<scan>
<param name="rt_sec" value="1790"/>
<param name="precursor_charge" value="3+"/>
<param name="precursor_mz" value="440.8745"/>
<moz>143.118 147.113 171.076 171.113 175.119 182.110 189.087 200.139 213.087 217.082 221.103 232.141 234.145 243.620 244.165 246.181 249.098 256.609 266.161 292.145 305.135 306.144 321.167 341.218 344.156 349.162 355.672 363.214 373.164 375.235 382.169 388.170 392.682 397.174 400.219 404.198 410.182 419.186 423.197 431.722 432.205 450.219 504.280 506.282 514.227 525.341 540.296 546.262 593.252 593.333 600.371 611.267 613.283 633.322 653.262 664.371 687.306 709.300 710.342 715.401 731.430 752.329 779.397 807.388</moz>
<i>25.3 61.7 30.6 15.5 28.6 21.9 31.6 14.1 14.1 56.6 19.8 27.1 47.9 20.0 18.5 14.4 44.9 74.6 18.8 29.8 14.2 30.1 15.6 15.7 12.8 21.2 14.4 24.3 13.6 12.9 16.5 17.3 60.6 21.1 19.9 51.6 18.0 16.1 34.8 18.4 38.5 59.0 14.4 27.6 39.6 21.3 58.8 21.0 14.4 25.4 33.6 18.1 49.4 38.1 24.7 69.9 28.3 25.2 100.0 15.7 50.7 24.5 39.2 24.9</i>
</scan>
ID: KHC(+45.99)VPPYSESK
Match confidence: confident
PTMs: methylthio (MMTS) blocking on C3 | Chemical formula: C57H89N15O17S2 | Calculated mass: 1319.6002 Da | Precursor mass error: +1.1 ppm | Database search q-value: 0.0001 | Protein match: Deoxynucleotidyltransferase terminal-interacting protein 2 (Dnttip2, Q8R2M2) | Position in protein: 618-628 | Taxon: Mus musculus | Residues the ladder does not order: K1-H2, C3-V4, S8-E9
Fragment matches: 147.113 is y1, 234.145 is y2, 450.219 is y4, 613.283 is y5, 710.342 is y6, 355.672 is y6²⁺, 807.388 is y7, 404.198 is y7²⁺, 266.161 is b2, 514.227 is b4, 306.144 is b5²⁺, 432.205 is y4-H2O

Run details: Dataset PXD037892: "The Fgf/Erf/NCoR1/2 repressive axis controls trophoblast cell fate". The sample was obtained from Mus musculus. Sample conditions: strain: TSGFP trophoblast stem cell line; material: trophoblast stem cells; genotype: Tbl1x-3xFlag overexpression; treatment: PD0325901; dose: 3 µM; extract: anti-FLAG co-immunoprecipitation of nuclear extract, on-bead digest; method: Orbitrap Fusion Lumos. Enzyme: trypsin. These are HCD spectra.